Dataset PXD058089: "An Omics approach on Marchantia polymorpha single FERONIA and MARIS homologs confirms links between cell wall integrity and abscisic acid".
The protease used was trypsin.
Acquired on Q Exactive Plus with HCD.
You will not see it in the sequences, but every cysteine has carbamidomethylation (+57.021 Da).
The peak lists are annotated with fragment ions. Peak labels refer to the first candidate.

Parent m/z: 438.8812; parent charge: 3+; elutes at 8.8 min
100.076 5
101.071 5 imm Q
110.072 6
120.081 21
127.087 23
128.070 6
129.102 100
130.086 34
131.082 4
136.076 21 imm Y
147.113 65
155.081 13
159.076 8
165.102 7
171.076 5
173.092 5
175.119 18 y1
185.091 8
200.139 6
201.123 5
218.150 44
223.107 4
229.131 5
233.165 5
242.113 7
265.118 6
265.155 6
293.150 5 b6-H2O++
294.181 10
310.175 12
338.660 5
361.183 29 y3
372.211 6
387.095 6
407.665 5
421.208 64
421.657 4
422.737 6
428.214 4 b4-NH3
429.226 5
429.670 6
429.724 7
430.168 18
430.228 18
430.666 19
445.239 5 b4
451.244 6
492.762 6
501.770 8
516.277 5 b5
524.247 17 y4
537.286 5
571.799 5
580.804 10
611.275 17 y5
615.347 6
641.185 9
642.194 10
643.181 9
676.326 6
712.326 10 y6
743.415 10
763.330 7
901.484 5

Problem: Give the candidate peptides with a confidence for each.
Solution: KSTQASTSYGER
Conf.: 0.99

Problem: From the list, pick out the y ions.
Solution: y1, y3, y4, y5 and y6.

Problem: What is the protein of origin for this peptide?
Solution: Mitochondrial carrier protein (AXG93_2891s1300, A0A176WNQ9), residues 17 to 28.